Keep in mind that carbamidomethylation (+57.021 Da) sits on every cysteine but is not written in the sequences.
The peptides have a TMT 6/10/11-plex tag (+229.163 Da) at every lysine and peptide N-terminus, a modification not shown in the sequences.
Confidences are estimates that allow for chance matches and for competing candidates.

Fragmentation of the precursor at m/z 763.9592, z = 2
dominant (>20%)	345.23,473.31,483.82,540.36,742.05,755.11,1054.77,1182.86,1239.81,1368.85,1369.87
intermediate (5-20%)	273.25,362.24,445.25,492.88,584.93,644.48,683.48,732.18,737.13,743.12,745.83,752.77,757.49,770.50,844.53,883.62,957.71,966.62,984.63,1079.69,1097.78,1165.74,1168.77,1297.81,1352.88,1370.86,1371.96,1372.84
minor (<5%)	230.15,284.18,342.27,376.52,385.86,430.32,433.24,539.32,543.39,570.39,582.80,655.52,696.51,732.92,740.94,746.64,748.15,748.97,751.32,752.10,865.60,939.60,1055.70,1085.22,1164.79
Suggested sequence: DQPLSLTLAALR
Estimated probability: 99%
Runners-up: none
Mods: only the fixed ones
Theoretical neutral mass: 1525.9031 Da
Precursor mass error: +0.5 ppm
Cleavages seen: 11 of 11
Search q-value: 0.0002
Protein: 3'-5' RNA nuclease TATDN2 (TATDN2, Q93075)
Residues: 741-752
Observed mass: 1525.904 Da
Marked peaks:
  430.32 y4
  543.39 y5
  644.48 y6
  757.49 y7
  844.53 y8
  957.71 y9
  1054.77 y10
  1182.86 y11
  345.23 b1
  473.31 b2
  570.39 b3
  683.48 b4
  770.50 b5
  883.62 b6
  984.63 b7
  1097.78 b8
  1168.77 b9
  1239.81 b10
  1352.88 b11
  342.27 y3-NH3
  939.60 y9-H2O
  1164.79 y11-H2O
  1165.74 y11-NH3
  865.60 b6-H2O
  966.62 b7-H2O
  1079.69 b8-H2O
  445.25 a2
  655.52 a4
  755.11 precursor-H2O++
  1055.70 y10 M+1

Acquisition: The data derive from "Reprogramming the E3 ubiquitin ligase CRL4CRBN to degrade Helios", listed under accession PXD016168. Source species: Homo sapiens. Conditions of this sample: run type: fraction series; strain: Jurkat; material: cells; health: T-cell acute lymphoblastic leukemia cell line; time: 4 hours; tmt channels: vehicle (DMSO) x3, ALV1 1 µM, ALV2 1 µM; fraction: 16. Enzyme: trypsin. The mass spectrometer used was Orbitrap Fusion Lumos, with CID as the fragmentation method. Low-resolution MS/MS; allow 0.5 m/z on fragment masses.